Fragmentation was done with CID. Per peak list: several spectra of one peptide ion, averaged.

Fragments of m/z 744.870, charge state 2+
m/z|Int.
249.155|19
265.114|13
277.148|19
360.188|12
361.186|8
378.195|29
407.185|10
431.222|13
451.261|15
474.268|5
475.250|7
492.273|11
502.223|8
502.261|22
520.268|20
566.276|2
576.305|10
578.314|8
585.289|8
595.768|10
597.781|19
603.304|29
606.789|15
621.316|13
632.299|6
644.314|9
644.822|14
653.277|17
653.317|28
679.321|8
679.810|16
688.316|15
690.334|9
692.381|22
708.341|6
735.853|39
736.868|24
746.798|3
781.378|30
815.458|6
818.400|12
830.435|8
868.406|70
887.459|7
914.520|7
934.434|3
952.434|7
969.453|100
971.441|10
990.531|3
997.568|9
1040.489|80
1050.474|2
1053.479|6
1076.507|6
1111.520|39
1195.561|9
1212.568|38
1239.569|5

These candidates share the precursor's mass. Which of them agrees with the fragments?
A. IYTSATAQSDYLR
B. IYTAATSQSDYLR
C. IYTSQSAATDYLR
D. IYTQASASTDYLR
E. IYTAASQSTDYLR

Choice B, IYTAATSQSDYLR.

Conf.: very strong
Marked peaks:
249.155,a2+
265.114,int. YT
277.148,b2+
360.188,b3-H2O+
378.195,b3+
407.185,int. YTAA
431.222,b4-H2O+
451.261,y3+
492.273,a5+
502.261,b5-H2O+
520.268,b5+
566.276,y4+
597.781,y11-H2O++
603.304,b6-H2O+
606.789,y11++
621.316,b6+
653.317,y5+
679.321,y12-H2O++
679.810,y12-NH3++
688.316,y12++
690.334,b7-H2O+
708.341,b7+
735.853,precursor-H2O++
781.378,y6+
818.400,b8-H2O+
868.406,y7+
952.434,y8-NH3+
969.453,y8+
1040.489,y9+
1111.520,y10+
1195.561,y11-NH3+
1212.568,y11+